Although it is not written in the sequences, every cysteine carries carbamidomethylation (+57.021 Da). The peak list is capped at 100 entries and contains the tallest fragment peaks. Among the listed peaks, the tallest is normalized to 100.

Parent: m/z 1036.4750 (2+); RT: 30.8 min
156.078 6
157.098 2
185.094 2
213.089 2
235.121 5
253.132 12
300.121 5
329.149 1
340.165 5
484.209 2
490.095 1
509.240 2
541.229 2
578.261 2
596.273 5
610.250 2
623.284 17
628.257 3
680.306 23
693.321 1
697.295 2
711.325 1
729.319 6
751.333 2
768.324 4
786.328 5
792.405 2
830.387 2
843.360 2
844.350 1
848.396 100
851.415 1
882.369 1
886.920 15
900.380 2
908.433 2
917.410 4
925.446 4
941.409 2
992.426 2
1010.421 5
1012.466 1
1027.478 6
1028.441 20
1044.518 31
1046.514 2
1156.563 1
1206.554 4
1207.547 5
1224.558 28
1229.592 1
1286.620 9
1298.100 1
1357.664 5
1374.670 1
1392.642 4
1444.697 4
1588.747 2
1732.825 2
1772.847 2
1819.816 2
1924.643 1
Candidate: SPDPSGSSAGGQPVPAGPGESPH (prob. 0.99)
PTMs: none
Elemental formula: C86H130N26O34
Monoisotopic mass: 2070.9243 Da
Mass error: +5.4 ppm
Matched intensity: 89%
Species: Homo sapiens
Order not fixed by the main ion series: S1-P2, P4-S5, P13-V14, P18-E20
Assigned peaks: y1 (156.078), a2 (157.098), b2 (185.094), int(PD) (213.089), y2-H2O (235.121), y2 (253.132), b3 (300.121), int(PSGS) (329.149), y3 (340.165), b5 (484.209), int(PAGPGE) (509.240), b6 (541.229), b7-H2O (610.250), y6 (623.284), b7 (628.257), y7 (680.306), b8-H2O (697.295), y8 (751.333), b9-H2O (768.324), b9 (786.328), y9-H2O (830.387), b10 (843.360), y9 (848.396), b11-H2O (882.369), y20(2+) (886.920), b11 (900.380), b12-H2O (1010.421), parent-H2O(2+) (1027.478), b12 (1028.441), y11 (1044.518), b14-H2O (1206.554), b14-NH3 (1207.547), b14 (1224.558), y13 (1229.592), y14 (1286.620), y15 (1357.664), b16 (1392.642), y16 (1444.697), y18 (1588.747), y20 (1772.847), b21 (1819.816)

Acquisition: The sample is from Homo sapiens. Spectra were acquired by HCD fragmentation.